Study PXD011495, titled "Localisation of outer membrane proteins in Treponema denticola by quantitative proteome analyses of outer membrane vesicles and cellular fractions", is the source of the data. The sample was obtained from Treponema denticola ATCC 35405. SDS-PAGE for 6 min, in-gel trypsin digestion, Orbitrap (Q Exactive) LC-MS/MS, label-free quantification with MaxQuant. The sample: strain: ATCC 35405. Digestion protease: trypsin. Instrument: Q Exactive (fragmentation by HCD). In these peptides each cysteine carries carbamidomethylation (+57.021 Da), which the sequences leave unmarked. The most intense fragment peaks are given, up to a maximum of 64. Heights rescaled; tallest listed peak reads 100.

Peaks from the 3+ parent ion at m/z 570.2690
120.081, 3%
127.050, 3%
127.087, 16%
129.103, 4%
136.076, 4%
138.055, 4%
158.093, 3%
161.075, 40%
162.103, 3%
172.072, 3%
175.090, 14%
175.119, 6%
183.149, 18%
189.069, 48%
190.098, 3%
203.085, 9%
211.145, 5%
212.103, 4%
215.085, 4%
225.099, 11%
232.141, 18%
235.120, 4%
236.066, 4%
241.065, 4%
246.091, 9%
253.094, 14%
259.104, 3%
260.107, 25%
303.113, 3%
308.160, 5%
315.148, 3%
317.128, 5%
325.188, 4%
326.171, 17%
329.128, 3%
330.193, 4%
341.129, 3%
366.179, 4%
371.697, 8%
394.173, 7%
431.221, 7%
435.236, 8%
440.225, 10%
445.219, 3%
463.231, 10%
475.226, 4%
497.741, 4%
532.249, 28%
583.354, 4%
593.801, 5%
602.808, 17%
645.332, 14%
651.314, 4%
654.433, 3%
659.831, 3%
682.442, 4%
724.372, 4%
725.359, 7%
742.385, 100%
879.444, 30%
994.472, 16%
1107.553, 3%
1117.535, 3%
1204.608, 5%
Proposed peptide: GMAMNPIDHPLGGGEGR - 99%
Elemental formula: C70H113N23O23S2; Precursor error: +1.8 ppm; Explained intensity: 82%; Cleavages seen: 13 of 16; Source protein: Large ribosomal subunit protein uL2 (rplB, Q73PM9); Protein positions: 222-238; Taxon: Treponema denticola
Explained peaks: {"158.093": "y1-NH3", "161.075": "a2", "172.072": "int. GGG", "175.090": "int. MA-CO", "175.119": "y1", "183.149": "int. PI-CO", "189.069": "b2", "203.085": "int. MA", "211.145": "int. PI", "212.103": "int. NP", "225.099": "int. DH-CO", "232.141": "y2", "235.120": "int. HP", "246.091": "int. MN", "253.094": "int. DH", "260.107": "b3", "317.128": "int. AMN", "325.188": "int. NPI", "326.171": "int. PID", "366.179": "int. IDH", "371.697": "y8^2", "431.221": "y9-H2O^2", "440.225": "y9^2", "463.231": "int. PIDH", "475.226": "y5", "497.741": "y10^2", "532.249": "y6", "593.801": "y12-H2O^2", "602.808": "y12^2", "645.332": "y7", "651.314": "y13-NH3^2", "659.831": "y13^2", "724.372": "y8-H2O", "742.385": "y8", "879.444": "y9", "994.472": "y10", "1107.553": "y11", "1204.608": "y12"}